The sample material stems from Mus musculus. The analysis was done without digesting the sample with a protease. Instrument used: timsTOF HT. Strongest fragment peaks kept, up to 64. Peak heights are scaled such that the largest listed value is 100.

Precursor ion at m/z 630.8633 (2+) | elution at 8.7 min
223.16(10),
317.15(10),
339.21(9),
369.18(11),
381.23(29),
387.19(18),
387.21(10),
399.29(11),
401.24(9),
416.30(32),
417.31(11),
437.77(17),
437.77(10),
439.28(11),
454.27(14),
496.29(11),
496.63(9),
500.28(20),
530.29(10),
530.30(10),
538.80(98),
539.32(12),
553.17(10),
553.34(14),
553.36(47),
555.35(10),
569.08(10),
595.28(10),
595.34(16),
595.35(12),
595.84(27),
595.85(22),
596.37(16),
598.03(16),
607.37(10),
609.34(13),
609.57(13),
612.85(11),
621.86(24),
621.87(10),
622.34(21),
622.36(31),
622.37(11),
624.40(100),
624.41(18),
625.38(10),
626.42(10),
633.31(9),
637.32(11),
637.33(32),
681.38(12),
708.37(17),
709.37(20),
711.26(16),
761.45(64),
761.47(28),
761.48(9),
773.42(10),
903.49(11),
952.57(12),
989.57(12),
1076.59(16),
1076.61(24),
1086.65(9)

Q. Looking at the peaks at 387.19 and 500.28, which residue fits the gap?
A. Gap 113.09: leucine or isoleucine (L/I), residue mass 113.08.

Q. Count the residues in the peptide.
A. The peptide has 11 residues.

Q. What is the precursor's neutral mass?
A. 1259.712 Da, calculated as (m/z − 1.00728) × 2.

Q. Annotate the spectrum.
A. 369.18 = b4-H2O, 381.23 = y6++, 387.19 = b4, 416.30 = y3, 437.77 = y7++, 500.28 = b5, 530.29 = y9-NH3++, 538.80 = y9++, 553.36 = y4, 595.34 = y10++, 595.85 = y10++ iso1, 607.37 = y5-NH3, 609.34 = a6, 621.86 = precursor-H2O++, 622.34 = precursor-NH3++, 622.36 = precursor-H2O++ iso1, 624.40 = y5, 637.33 = b6, 708.37 = b7, 761.45 = y6, 989.57 = y8, 1076.59 = y9

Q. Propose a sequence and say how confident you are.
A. ALSDLHAHKLR
Confidence: 99%
Also possible: none found

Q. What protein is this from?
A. Hemoglobin subunit alpha (Hba, P01942), residues 83 to 93; number of other genes with the same peptide: 6.

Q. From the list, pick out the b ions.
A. b4, b5, b6 and b7.